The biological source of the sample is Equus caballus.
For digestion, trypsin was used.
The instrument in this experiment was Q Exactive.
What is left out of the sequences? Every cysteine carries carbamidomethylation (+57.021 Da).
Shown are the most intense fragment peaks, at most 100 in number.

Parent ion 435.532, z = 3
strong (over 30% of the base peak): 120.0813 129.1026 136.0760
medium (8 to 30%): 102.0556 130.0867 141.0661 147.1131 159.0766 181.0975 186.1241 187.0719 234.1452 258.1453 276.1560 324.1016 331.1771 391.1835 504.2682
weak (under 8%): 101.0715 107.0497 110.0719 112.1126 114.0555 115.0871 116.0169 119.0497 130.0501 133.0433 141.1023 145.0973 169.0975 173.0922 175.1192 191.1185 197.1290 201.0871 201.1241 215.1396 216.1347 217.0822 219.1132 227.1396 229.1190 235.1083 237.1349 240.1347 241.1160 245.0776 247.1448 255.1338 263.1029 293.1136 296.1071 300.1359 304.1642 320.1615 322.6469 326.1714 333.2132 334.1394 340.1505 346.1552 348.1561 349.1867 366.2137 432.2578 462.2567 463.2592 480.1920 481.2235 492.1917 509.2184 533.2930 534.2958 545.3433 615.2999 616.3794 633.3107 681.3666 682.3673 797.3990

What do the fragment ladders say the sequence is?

Precursor m/z = 435.532, charge = 3+, neutral mass = 1303.574 Da.

The y series goes from the C-terminus, and its starting value is water plus a proton (19.018):
y1 147.1131: +128.0953 = K
y2 276.1560: +129.0429 = E
y3 391.1835: +115.0275 = D
y4 504.2682: +113.0847 = L/I
y5 633.3107: +129.0425 = E
Remaining mass between the last y ion and MH+: 671.27 = a gap, not read here

b ions: N-terminus first, starting mass one proton (1.007):
b2 186.1241: +185.1168 = maybe G + K; order not shown
b3 349.1867: +163.0626 = Y
b4 509.2184: +160.0317 = C(+57.02)

Across the two ladders, b 509.2184 to the complement of y 633.3107: 163.06 = Y

That gives (185.1168 Da)YCYELDEK; these steps do not settle the rest. Leu and Ile weigh the same, so both are written L.

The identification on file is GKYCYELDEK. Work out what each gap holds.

185.1168 Da is GK, whose residues add up to 185.116.
The peptide's calculated mass is 1303.575 Da.

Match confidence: 0.99
Explained peaks: 102.06 (Imm-E), 129.10 (y(1)-18), 130.09 (y(1)-17), 133.04 (Imm-C(cam)), 136.08 (Imm-Y), 147.11 (y(1)), 169.10 (b(2)-17), 186.12 (b(2)), 258.15 (y(2)-18), 276.16 (y(2)), 331.18 (b(3)-18), 349.19 (b(3)), 391.18 (y(3)), 481.22 (a(4)), 492.19 (b(4)-17), 504.27 (y(4)), 509.22 (b(4)), 615.30 (y(5)-18), 633.31 (y(5))